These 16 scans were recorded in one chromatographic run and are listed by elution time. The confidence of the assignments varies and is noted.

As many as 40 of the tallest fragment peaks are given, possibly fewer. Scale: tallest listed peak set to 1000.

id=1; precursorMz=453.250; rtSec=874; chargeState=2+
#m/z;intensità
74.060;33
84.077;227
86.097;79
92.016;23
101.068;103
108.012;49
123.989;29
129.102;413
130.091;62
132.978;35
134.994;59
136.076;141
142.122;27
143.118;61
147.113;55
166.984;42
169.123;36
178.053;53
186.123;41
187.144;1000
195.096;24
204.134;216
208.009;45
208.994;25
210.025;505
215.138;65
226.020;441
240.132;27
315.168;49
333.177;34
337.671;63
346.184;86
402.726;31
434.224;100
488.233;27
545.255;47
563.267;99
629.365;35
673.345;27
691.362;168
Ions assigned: 147.113 -> y1 +K, 204.134 -> y2 +G, 333.177 -> y3 +E, 434.224 -> y4 +T, 563.267 -> y5 +E, 691.362 -> y6 +K, 346.184 -> y6(2+), 402.726 -> y7(2+) +I, 215.138 -> b2 +TI, 129.102 -> y1-H2O, 186.123 -> y2-H2O, 315.168 -> y3-H2O, 545.255 -> y5-H2O, 673.345 -> y6-H2O, 337.671 -> y6-NH3(2+), 74.060 -> a1, 187.144 -> a2, 488.233 -> KETE internal, 86.097 -> Imm-L/I
Leading candidate: TIKETEGK (confidence 99%)
Modified residues: none
Precursor neutral mass: 904.485 Da
Stretches of unproven order: none

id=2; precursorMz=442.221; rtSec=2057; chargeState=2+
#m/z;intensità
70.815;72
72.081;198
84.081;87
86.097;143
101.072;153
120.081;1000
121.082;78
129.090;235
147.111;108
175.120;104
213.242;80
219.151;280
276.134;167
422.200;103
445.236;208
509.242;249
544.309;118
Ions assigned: 147.111 -> y1 +K, 422.200 -> y4 +GM[+15.9949]A, 509.242 -> y5 +S, 276.134 -> b3 +GAF, 544.309 -> y6-CH4SO, 101.072 -> a2, 72.081 -> Imm-V, 84.081 -> Imm-K-NH3, 120.081 -> Imm-F, 121.082 -> Imm-F 13C
Leading candidate: GAFVSGM[+15.9949]AK (confidence 70%)
Precursor neutral mass: 882.427 Da

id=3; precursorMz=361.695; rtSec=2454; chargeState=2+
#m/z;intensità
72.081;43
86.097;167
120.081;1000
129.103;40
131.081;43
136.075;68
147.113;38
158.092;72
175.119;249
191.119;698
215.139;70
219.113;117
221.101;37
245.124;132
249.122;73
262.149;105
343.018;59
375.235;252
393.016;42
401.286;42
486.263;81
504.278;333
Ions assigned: none
Leading candidate: unknown
Precursor neutral mass: 721.375 Da

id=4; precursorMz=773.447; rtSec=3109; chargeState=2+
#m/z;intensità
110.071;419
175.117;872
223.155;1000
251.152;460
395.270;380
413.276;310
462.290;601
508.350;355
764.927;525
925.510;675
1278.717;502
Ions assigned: 175.117 -> y1 +R, 925.510 -> y9, 251.152 -> b2 +HI, 1278.717 -> y12-NH3, 223.155 -> a2, 764.927 -> prec-NH3(2+), 110.071 -> Imm-H
Leading candidate: HITLRPEGTAPVVR (confidence 60%)
Precursor neutral mass: 1544.879 Da

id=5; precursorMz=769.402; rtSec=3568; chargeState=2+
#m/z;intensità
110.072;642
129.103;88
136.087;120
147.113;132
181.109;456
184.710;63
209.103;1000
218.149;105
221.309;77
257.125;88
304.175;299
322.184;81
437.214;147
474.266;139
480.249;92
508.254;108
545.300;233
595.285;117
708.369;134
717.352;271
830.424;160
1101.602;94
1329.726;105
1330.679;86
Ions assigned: 147.113 -> y1 +K, 218.149 -> y2 +A, 474.266 -> y5 +GQA, 545.300 -> y6 +A, 717.352 -> y8 +GD, 830.424 -> y9 +L, 1101.602 -> y12 +ASI, 1329.726 -> y14 +LD, 209.103 -> b2 +HA, 322.184 -> b3 +L, 437.214 -> b4 +D, 508.254 -> b5 +A, 595.285 -> b6 +S, 708.369 -> b7 +I, 129.103 -> y1-H2O, 304.175 -> b3-H2O, 181.109 -> a2, 257.125 -> AGQ internal, 110.072 -> Imm-H
Leading candidate: HALDASILGDAGQAAK (confidence 99%)
Modified residues: none
Precursor neutral mass: 1536.789 Da
Stretches of unproven order: H1-A2, G9-D10, G12-A14

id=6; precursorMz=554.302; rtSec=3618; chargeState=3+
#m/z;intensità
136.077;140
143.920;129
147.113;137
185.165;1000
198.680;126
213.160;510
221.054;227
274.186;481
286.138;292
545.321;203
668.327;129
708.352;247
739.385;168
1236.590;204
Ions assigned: 147.113 -> y1 +K, 1236.590 -> y12, 668.327 -> y13(2+) +V, 213.160 -> b2 +IV, 185.165 -> a2, 136.077 -> Imm-Y
Leading candidate: IVIVSDSAHALGSTYK (confidence 90%)
Modified residues: none
Precursor neutral mass: 1659.884 Da
Stretches of unproven order: I1-V2, S5-Y15

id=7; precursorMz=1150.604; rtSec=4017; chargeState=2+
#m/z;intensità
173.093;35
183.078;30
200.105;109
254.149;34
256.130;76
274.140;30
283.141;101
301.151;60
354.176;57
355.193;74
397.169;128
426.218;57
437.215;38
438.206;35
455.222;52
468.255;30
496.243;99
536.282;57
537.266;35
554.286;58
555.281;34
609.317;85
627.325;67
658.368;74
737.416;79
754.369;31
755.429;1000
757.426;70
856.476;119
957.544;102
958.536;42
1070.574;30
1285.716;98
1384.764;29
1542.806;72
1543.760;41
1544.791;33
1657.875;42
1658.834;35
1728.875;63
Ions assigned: 658.368 -> y6, 755.429 -> y7 +P, 856.476 -> y8 +T, 1285.716 -> y12, 1384.764 -> y13 +V, 1657.875 -> y16 +DGT, 1728.875 -> y17 +A, 200.105 -> b2 +AQ, 301.151 -> b3 +T, 737.416 -> y7-H2O, 183.078 -> b2-NH3, 283.141 -> b3-H2O, 354.176 -> b4-H2O, 455.222 -> b5-H2O, 554.286 -> b6-H2O, 555.281 -> b6-NH3, 173.093 -> TA internal, 256.130 -> TAT-H2O internal, 274.140 -> TAT internal, 397.169 -> PPSD internal, 496.243 -> PPSDV internal
Leading candidate: AQTATVADGTVTNLTTPPSDVLK (confidence 90%)
Modified residues: none
Precursor neutral mass: 2299.193 Da
Stretches of unproven order: A1-Q2, A4-V6, D8-T10, T12-T15, P18-K23

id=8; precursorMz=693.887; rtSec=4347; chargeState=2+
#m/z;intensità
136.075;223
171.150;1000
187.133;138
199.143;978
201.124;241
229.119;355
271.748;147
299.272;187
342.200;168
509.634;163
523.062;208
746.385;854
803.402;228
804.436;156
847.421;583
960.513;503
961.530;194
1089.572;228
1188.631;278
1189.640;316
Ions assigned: 746.385 -> y6, 847.421 -> y7 +T, 960.513 -> y8 +L, 1089.572 -> y9 +E, 1188.631 -> y10 +V, 199.143 -> b2 +VV, 171.150 -> a2, 201.124 -> VE-CO internal, 229.119 -> VE internal, 342.200 -> VEL internal, 1189.640 -> y10 13C
Leading candidate: VVVELTPETMLR (confidence 90%)
Modified residues: none
Precursor neutral mass: 1385.759 Da
Stretches of unproven order: P7-R12

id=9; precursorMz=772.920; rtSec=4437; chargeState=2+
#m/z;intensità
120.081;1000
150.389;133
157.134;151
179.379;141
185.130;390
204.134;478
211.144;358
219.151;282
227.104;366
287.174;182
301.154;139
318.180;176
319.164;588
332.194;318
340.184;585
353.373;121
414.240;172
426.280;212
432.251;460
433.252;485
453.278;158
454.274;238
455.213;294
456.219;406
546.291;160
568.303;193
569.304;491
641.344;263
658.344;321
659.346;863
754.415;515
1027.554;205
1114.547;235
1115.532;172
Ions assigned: 204.134 -> y2 +GK, 318.180 -> y3 +N, 546.291 -> y5 +DI, 1027.554 -> y10, 185.130 -> b2 +IA, 332.194 -> b3 +F, 301.154 -> y3-NH3, 414.240 -> y4-NH3, 157.134 -> a2, 120.081 -> Imm-F
Leading candidate: IAFVSGPLVDDINGK (confidence 90%)
Modified residues: none
Precursor neutral mass: 1543.825 Da
Stretches of unproven order: I1-A2, V4-S5, G6-D10, D11-I12, G14-K15

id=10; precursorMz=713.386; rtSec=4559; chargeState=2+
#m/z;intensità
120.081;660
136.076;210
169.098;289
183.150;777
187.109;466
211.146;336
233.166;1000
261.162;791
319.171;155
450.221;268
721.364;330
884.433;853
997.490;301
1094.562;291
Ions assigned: 450.221 -> y4, 721.364 -> y7 +SAL, 884.433 -> y8 +Y, 1094.562 -> y10 +PI, 261.162 -> b2 +LF, 233.166 -> a2, 169.098 -> AP internal, 120.081 -> Imm-F, 136.076 -> Imm-Y
Leading candidate: LFAPIYSALSSEK (confidence 90%)
Modified residues: none
Precursor neutral mass: 1424.757 Da
Stretches of unproven order: L1-F2, P4-I5, S7-L9, S10-K13

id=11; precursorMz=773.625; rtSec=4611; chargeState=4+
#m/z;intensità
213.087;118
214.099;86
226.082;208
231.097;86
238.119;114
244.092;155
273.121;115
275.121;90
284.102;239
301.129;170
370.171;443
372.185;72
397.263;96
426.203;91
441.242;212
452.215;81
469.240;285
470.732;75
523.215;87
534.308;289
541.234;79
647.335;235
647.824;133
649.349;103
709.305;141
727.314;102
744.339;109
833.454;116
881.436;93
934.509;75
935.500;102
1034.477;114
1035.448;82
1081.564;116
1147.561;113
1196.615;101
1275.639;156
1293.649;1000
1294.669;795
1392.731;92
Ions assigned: 397.263 -> y3 +HLK, 534.308 -> y4 +H, 649.349 -> y5 +D, 833.454 -> y7 +AL, 934.509 -> y8 +T, 1081.564 -> y9 +F, 1196.615 -> y10 +D, 1293.649 -> y11 +P, 647.335 -> y11(2+), 1392.731 -> y12 +V, 881.436 -> y16(2+), 301.129 -> b2 +WN, 744.339 -> b7, 1275.639 -> y11-H2O, 284.102 -> b2-NH3, 727.314 -> b7-NH3, 213.087 -> PD internal, 226.082 -> EN-H2O internal, 231.097 -> TE internal, 244.092 -> EN internal, 273.121 -> SAN internal, 370.171 -> PSAN internal, 372.185 -> SANV internal, 469.240 -> PSANV internal
Leading candidate: WNLGDGTITENEPSANVPDFTALDHHLK (confidence 90%)
Modified residues: none
Precursor neutral mass: 3090.471 Da
Stretches of unproven order: W1-N2, L3-T7, I8-E12, P13-N16, A22-L23, H26-K28

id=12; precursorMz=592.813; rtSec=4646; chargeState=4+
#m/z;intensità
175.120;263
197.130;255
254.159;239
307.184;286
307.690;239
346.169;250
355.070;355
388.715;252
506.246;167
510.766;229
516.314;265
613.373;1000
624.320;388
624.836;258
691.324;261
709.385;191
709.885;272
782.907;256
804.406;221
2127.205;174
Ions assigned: 175.120 -> y1 +R, 510.766 -> y9(2+), 624.320 -> y11(2+) +VQ, 709.385 -> y13(2+) +GI, 782.907 -> y14(2+) +F, 254.159 -> b2 +RP, 506.246 -> b4 +HD, 691.324 -> b6 +QG, 346.169 -> b6(2+), 804.406 -> b7 +L, 709.885 -> y13(2+) 13C
Leading candidate: RPHDQGLFGIVQGAGFEDLRR (confidence 90%)
Modified residues: none
Precursor neutral mass: 2367.223 Da
Stretches of unproven order: R1-P2, H3-D4, Q5-G6, G9-I10, V11-Q12, G13-R20

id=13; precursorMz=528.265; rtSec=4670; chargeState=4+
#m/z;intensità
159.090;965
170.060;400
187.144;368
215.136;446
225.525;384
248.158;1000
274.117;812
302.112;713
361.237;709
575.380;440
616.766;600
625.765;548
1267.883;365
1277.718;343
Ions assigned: 248.158 -> y2 +TK, 361.237 -> y3 +L, 575.380 -> y5 +TI, 302.112 -> b2 +DW, 625.765 -> b11(2+), 616.766 -> b11-H2O(2+), 274.117 -> a2, 187.144 -> TI-CO internal, 215.136 -> TI internal, 159.090 -> Imm-W
Leading candidate: DWIHTNDHSSGVWTILTK (confidence 90%)
Modified residues: none
Precursor neutral mass: 2109.031 Da
Stretches of unproven order: D1-W2, I3-G11, V12-W13, T14-I15, T17-K18

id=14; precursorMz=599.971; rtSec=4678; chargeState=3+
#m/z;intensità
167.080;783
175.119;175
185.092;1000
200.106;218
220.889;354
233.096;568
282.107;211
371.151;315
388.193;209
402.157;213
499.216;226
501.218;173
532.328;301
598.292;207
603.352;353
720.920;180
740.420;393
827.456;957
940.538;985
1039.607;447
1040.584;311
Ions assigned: 175.119 -> y1 +R, 532.328 -> y4 +LML, 740.420 -> y6 +HA, 827.456 -> y7 +S, 940.538 -> y8 +I, 1039.607 -> y9 +V, 233.096 -> a2, 167.080 -> PS-H2O internal, 185.092 -> PS internal, 499.216 -> PSDAQ internal
Leading candidate: EMPSDAQVISHALMLR (confidence 90%)
Modified residues: none
Precursor neutral mass: 1796.891 Da
Stretches of unproven order: E1-Q7, H11-A12, L13-L15

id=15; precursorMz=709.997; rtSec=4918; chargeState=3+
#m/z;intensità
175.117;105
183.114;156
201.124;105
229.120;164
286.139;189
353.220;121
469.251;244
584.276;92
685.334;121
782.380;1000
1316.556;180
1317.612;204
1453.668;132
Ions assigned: 175.117 -> y1 +R, 469.251 -> y3 +FF, 584.276 -> y4 +D, 685.334 -> y5 +T, 782.380 -> y6 +P, 1453.668 -> y12, 229.120 -> b2 +LD, 286.139 -> b3 +G, 201.124 -> a2
Leading candidate: LDGIEFHGFQSDPTDFFR (confidence 90%)
Modified residues: none
Precursor neutral mass: 2126.969 Da
Stretches of unproven order: L1-D2, I4-F6, H7-D12

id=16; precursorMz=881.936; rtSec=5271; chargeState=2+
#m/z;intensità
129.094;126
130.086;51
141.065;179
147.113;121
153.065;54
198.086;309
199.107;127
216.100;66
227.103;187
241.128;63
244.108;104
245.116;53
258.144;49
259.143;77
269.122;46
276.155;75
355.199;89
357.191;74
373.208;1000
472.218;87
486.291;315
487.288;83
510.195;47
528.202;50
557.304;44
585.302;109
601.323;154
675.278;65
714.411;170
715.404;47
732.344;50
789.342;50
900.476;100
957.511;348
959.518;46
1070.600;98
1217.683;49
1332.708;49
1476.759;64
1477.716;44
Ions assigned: 147.113 -> y1 +K, 276.155 -> y2 +E, 373.208 -> y3 +P, 486.291 -> y4 +L, 601.323 -> y5 +D, 714.411 -> y6 +L, 900.476 -> y7 +W, 957.511 -> y8 +G, 1070.600 -> y9 +L, 1217.683 -> y10 +F, 1332.708 -> y11 +D, 1476.759 -> y13 +GS, 216.100 -> b3 +GTG, 130.086 -> y1-NH3, 258.144 -> y2-H2O, 355.199 -> y3-H2O, 141.065 -> b2-H2O, 198.086 -> b3-H2O, 269.122 -> b4-H2O, 528.202 -> b7-H2O, 675.278 -> b8-H2O, 227.103 -> PE internal, 244.108 -> GW internal
Leading candidate: GTGAGSDFLGWLDLPEK (confidence 99%)
Modified residues: none
Precursor neutral mass: 1761.857 Da
Stretches of unproven order: G1-G3, G5-S6

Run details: Species listed for the study: Streptococcus pneumoniae TIGR4 and Streptococcus pneumoniae D39. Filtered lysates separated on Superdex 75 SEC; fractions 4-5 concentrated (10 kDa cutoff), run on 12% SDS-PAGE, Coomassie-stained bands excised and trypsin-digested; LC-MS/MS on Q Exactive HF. Experimental condition: strain: D39; genotype: wild type; material: cell lysate; extract: size-exclusion fractions 4-5, >10 kDa, SDS-PAGE band. Peptides were produced with trypsin as the protease. Analysis was carried out on Q Exactive HF.